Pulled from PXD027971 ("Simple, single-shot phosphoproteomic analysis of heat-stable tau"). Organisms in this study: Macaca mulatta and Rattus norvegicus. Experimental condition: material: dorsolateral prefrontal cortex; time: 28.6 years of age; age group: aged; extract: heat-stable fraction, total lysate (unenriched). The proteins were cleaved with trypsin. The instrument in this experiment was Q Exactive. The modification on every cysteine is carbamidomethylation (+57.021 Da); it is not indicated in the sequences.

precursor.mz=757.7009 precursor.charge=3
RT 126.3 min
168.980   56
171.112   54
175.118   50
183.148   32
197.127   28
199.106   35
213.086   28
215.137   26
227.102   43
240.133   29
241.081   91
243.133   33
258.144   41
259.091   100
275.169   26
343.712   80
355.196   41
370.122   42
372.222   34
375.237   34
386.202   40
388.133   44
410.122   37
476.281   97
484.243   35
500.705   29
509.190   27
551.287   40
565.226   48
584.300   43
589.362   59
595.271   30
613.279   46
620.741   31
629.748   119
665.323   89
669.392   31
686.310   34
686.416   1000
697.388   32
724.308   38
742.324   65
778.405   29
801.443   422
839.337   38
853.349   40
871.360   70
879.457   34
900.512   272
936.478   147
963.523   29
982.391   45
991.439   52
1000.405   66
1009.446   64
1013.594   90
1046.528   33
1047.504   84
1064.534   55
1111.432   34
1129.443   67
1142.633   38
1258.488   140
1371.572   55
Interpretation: PEKEEEEEEELVDPLTTVR
Estimated confidence: near certain, 99%
Calculated monoisotopic mass: 2270.0802 Da
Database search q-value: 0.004
Precursor neutral mass: 2270.081 Da
Termini: one end was not made by the enzyme
Ions assigned: y6 (686.416), y7 (801.443), y8 (900.512), b10 (1258.488), b10^2 (629.748), internal EE (259.091), y4 (476.281), internal EE-18 (241.081), y9 (1013.594), y6^2 (343.712), b7 (871.360), b9 (1129.443), b8 (1000.405), b6 (742.324), y5 (589.362), b11 (1371.572), y1 (175.118), b9^2 (565.226), b5 (613.279), b8-18 (982.391), internal EEE (388.133), b2 (227.102), internal EEE-18 (370.122), internal EK (258.144), b3 (355.196), b7-18 (853.349), y10 (1142.633), b6-18 (724.308), a2 (199.106), b4 (484.243), b9-18 (1111.432), y3 (375.237), internal EL (243.133), b10-18^2 (620.741), y6-17 (669.392), b5-18 (595.271), b8^2 (500.705), internal EK-18 (240.133), internal DP (213.086), internal LT-18 (197.127), internal LT (215.137)